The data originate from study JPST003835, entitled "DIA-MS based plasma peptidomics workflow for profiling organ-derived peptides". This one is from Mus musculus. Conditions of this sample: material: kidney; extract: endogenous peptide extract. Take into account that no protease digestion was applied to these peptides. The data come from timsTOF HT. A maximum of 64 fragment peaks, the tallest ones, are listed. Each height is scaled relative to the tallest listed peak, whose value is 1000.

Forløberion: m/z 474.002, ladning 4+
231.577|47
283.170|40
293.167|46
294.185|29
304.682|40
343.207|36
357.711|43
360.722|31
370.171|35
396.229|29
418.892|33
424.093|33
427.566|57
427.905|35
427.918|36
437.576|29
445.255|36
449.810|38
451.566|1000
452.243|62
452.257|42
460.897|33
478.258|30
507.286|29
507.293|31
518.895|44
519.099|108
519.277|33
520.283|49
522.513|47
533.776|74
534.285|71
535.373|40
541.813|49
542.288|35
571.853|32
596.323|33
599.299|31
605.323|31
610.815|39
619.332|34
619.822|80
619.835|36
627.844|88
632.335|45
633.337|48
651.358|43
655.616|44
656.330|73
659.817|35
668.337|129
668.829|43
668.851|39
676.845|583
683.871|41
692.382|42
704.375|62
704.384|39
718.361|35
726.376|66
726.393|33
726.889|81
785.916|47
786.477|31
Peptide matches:
* RRPPGREAYPGDVFYL, probability 0.90
Mods: none
Chemical formula: C87H129N25O23
Matched intensity: 47%
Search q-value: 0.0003
Source protein: ATP synthase F(1) complex subunit alpha, mitochondrial (Atp5f1a, Q03265)
Neutral mass: 1891.979 Da
Residues the ladder does not order: R1-R6, E7-G11, F14-L16
Fragment annotation:
231.577|47 "unknown"
283.170|40 "unknown"
293.167|46 "unknown"
294.185|29 "unknown"
304.682|40 "unknown"
343.207|36 "unknown"
357.711|43 "unknown"
360.722|31 "b6(2+)"
370.171|35 "unknown"
396.229|29 "unknown"
418.892|33 "unknown"
424.093|33 "unknown"
427.566|57 "unknown"
427.905|35 "unknown"
427.918|36 "unknown"
437.576|29 "unknown"
445.255|36 "unknown"
449.810|38 "unknown"
451.566|1000 "b12(3+)"
452.243|62 "unknown"
452.257|42 "unknown"
460.897|33 "unknown"
478.258|30 "unknown"
507.286|29 "unknown"
507.293|31 "unknown"
518.895|44 "unknown"
519.099|108 "unknown"
519.277|33 "unknown"
520.283|49 "unknown"
522.513|47 "unknown"
533.776|74 "b9-NH3(2+)"
534.285|71 "unknown"
535.373|40 "unknown"
541.813|49 "unknown"
542.288|35 "unknown"
571.853|32 "unknown"
596.323|33 "unknown"
599.299|31 "unknown"
605.323|31 "unknown"
610.815|39 "b11-NH3(2+)"
619.332|34 "b11(2+)"
619.822|80 "unknown"
619.835|36 "b11(2+)+i"
627.844|88 "unknown"
632.335|45 "unknown"
633.337|48 "unknown"
651.358|43 "unknown"
655.616|44 "unknown"
656.330|73 "y5"
659.817|35 "unknown"
668.337|129 "b12-NH3(2+)"
668.829|43 "unknown"
668.851|39 "unknown"
676.845|583 "b12(2+)"
683.871|41 "unknown"
692.382|42 "unknown"
704.375|62 "unknown"
704.384|39 "unknown"
718.361|35 "unknown"
726.376|66 "b13(2+)"
726.393|33 "unknown"
726.889|81 "unknown"
785.916|47 "unknown"
786.477|31 "unknown"